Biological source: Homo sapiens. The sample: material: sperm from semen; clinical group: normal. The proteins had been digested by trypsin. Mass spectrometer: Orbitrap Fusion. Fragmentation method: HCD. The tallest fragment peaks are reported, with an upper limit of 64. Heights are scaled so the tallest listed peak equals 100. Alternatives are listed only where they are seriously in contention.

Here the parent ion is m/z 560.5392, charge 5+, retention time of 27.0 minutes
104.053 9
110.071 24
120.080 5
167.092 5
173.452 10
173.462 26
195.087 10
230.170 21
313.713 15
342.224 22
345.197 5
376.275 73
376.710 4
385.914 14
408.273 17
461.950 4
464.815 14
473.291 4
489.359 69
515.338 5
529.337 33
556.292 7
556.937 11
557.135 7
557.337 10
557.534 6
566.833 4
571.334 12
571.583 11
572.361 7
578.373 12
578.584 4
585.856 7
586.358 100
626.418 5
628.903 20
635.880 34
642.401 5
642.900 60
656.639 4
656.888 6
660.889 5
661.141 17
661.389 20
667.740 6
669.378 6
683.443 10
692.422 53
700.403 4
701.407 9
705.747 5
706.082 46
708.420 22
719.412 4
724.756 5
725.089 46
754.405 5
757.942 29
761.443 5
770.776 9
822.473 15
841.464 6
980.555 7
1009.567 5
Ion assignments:
- 104.053: imm M
- 110.071: imm H
- 167.092: internal-GH-CO
- 195.087: internal-GH
- 230.170: cleaved tag
- 313.713: y_3(2+)
- 342.224: y_4(2+)
- 345.197: b_1
- 376.275: y_1
- 385.914: y_6(3+)
- 408.273: b_3(2+)
- 461.950: y_8(3+)
- 464.815: b_4(2+)
- 473.291: internal-DK[TMT6plex]
- 489.359: y_2
- 529.337: b_5(2+)
- 556.937: precursor-H2O(5+)
- 557.135: precursor-NH3(5+)
- 557.337: precursor-NH3(5+)+i
- 557.534: precursor-NH3(5+)+2i
- 586.358: b_6(2+)
- 626.418: y_3
- 635.880: y_7(2+)
- 642.900: b_7(2+)
- 667.740: b_11(3+)
- 683.443: y_4
- 692.422: y_8(2+)
- 701.407: internal-LDK[TMT6plex]D
- 706.082: b_12(3+)
- 708.420: b_8(2+)
- 725.089: b_13(3+)
- 757.942: y_9(2+)
- 770.776: b_14(3+)
- 822.473: b_10(2+)
Peptide call: [TMT6plex]-DIK[TMT6plex]LENLMLDK[TMT6plex]DGHIK[TMT6plex], 0.50; [TMT6plex]-DLK[TMT6plex]LENLMLDK[TMT6plex]DGHIK[TMT6plex], 0.50
Mass alone cannot separate the I and L versions.
Neutral mass: 2797.660 Da